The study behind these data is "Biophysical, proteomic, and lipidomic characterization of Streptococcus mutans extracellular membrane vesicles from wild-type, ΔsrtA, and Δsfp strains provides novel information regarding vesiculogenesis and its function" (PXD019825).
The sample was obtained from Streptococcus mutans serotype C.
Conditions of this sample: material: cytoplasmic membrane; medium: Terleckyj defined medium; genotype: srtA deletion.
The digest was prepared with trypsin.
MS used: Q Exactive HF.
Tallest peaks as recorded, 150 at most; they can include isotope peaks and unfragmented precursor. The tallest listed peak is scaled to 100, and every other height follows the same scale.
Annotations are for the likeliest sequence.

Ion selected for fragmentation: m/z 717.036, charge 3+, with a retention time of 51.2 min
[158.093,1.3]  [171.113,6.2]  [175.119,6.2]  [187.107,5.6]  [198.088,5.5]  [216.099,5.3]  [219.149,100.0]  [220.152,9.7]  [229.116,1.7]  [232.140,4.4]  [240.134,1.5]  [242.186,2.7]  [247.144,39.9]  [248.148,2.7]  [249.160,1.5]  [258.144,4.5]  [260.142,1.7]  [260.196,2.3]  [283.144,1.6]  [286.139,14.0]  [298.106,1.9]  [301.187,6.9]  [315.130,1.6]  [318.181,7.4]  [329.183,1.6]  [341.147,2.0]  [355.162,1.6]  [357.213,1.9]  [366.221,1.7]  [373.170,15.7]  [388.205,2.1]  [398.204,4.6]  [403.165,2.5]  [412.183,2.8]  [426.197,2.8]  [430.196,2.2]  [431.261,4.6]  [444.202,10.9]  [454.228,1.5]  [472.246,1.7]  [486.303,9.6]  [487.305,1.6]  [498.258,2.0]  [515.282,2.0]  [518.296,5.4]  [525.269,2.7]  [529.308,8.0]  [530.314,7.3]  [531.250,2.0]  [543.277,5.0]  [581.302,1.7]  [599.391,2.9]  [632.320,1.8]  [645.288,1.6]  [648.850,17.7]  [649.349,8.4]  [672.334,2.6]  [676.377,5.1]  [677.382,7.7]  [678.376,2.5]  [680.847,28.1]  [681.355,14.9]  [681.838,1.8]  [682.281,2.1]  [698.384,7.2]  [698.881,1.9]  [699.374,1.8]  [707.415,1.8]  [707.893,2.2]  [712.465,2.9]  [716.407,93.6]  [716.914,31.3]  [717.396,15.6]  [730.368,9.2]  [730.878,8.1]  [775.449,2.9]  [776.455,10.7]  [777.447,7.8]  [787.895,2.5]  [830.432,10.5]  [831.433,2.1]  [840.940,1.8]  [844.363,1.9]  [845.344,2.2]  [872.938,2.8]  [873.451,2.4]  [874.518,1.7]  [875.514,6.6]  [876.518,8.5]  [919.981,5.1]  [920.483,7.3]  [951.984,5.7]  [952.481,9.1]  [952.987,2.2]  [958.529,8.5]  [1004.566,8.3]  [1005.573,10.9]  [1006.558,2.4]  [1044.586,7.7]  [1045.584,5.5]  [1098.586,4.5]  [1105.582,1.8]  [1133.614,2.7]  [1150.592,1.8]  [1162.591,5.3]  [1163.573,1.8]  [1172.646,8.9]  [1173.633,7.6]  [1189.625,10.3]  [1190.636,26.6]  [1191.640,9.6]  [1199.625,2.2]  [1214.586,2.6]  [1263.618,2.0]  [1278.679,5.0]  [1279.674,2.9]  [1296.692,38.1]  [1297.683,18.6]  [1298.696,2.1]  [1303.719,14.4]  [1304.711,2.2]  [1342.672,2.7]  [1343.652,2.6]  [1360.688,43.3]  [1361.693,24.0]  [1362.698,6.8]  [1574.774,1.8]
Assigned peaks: a2 at 219.149; y13 at 1360.688; b2 at 247.144; y13-CH4SO at 1296.692; y13^2 at 680.847; y13+i at 1361.693; y13-CH4SO^2 at 648.850; internal SGID at 373.170; y13^2+i at 681.355; internal GID at 286.139; y8 at 830.432; a2+i at 220.152; y19^2+i at 952.481; y9 at 958.529; y13-CH4SO^2+i at 649.349; b3 at 318.181; y19-CH4SO^2+i at 920.483; y7-H2O at 698.384; y13+2i at 1362.698; y19^2 at 951.984; internal ASG-H2O at 198.088; y5 at 518.296; internal ASG at 216.099; y11 at 1162.591; y19-CH4SO^2 at 919.981; y4 at 431.261; internal VAS at 258.144; y11-CH4SO at 1098.586; y17^2 at 872.938; b2+i at 248.148; y2-H2O at 242.186; y13-H2O at 1342.672; b7-H2O at 672.334; y13-NH3 at 1343.652; internal PTGM(ox) at 403.165; y15^2 at 787.895; y2 at 260.196; y19^2+2i at 952.987; y8+i at 831.433; y3-NH3 at 357.213; y12^2 at 632.320; y15 at 1574.774; y7-NH3 at 699.374; internal ASGI at 329.183; internal VAS-H2O at 240.134
Potential peptides: {"FVASGIDVPTGM(ox)KNPTSGNLK": "99%"}
Modifications: oxidation on M12
Elemental formula: C93H153N25O31S
Calculated mass: 2148.0885 Da
Share of listed intensity explained: 49%
Backbone bonds with an ion: 12 of 20
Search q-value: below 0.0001
Protein's organism: Streptococcus mutans
Residues whose order the peaks leave open: F1-V2, G5-I6, D7-V8, G11-M12, N14-T16, G18-N19, L20-K21